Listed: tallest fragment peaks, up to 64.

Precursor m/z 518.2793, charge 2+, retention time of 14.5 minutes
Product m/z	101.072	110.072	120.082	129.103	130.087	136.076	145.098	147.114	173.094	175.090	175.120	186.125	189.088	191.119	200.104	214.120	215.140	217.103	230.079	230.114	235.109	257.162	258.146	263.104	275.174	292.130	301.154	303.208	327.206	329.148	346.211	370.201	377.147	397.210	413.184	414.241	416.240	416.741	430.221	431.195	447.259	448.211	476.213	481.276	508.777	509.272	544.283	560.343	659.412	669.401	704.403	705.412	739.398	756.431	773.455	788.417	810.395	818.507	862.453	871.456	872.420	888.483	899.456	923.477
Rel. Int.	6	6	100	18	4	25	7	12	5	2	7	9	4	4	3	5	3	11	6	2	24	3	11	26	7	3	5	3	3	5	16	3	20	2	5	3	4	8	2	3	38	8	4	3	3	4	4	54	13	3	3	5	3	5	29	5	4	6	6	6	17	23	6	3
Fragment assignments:
147.11,y1
275.17,y2
346.21,y3
447.26,y4
560.34,y5
659.41,y6
773.46,y7
888.48,y8
263.10,b2
377.15,b3
476.21,b4
129.10,y1-H2O
130.09,y1-NH3
257.16,y2-H2O
258.15,y2-NH3
756.43,y7-NH3
871.46,y8-NH3
872.42,b8-NH3
235.11,a2
509.27,precursor-H2O++
145.10,int(TA-CO)
173.09,int(TA)
186.13,int(NV-CO)
200.10,int(AQ)
214.12,int(NV)
215.14,int(IT)
230.08,int(DN)
301.15,int(TAQ)
327.21,int(NVI)
329.15,int(DNV)
101.07,immonium Q
120.08,immonium F
Candidate peptides:
1. FDNVITAQK (confident)
Modified residues: none
Formula: C46H74N12O15
Theoretical neutral mass: 1034.5397 Da
Error: +4.2 ppm
Explained intensity: 76%
Cleavages seen: 8 of 8
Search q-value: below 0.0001
Protein match: CoB--CoM heterodisulfide reductase 1 iron-sulfur subunit A (DEACI_0457, A0A8S0W1S7)
Protein positions: 267-275
Taxon: Acididesulfobacillus acetoxydans
Precursor neutral mass: 1034.544 Da
Residues the ladder does not order: none

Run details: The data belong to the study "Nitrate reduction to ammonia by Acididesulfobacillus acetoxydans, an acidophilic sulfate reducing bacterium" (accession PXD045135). organism=Acididesulfobacillus acetoxydans. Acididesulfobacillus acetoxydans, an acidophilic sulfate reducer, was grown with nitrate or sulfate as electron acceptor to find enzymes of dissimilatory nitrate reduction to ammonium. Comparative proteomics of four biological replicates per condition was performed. Recorded for this sample: strain: DSM 29876; material: cells; medium: anoxic basal medium with glycerol and yeast extract; time: mid-exponential phase; treatment: nitrate as electron acceptor (20 mM nitrate). Cleavage enzyme: trypsin. MS instrument: Orbitrap Exploris 480 | fragmentation: HCD.